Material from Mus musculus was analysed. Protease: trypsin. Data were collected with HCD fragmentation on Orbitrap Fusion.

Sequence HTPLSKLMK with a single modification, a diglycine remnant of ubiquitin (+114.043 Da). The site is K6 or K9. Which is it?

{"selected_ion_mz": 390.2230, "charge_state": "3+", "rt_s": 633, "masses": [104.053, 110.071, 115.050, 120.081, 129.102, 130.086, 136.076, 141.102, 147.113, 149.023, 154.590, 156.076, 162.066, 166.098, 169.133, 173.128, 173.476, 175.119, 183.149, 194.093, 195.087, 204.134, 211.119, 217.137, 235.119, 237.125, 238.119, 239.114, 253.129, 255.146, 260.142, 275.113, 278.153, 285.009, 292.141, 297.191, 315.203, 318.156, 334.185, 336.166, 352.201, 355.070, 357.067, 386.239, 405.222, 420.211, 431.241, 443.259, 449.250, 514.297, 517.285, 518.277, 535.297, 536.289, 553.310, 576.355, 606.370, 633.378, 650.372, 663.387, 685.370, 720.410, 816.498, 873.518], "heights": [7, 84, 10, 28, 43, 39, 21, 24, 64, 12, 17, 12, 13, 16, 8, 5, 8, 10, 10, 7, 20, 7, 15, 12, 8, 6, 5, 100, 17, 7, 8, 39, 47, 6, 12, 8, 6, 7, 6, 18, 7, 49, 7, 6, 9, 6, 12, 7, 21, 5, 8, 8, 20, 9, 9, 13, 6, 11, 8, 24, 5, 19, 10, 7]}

y1 at 147.113 and y2 at 278.153 will fit K6 but will not fit K9. The modification is on K6: HTPLSK(+114.04)LMK.

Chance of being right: 0.98
Peak annotations: immonium M (104.053) | immonium H (110.071) | y1-H2O (129.102) | y1-NH3 (130.086) | y1 (147.113) | a2 (211.119) | b2 (239.114) | y2-H2O (260.142) | y2 (278.153) | b3-H2O (318.156) | b3 (336.166) | b4-H2O (431.241) | internal LSK(+114.04) (443.259) | b4 (449.250) | b5-H2O (518.277) | y4 (633.378) | y5 (720.410)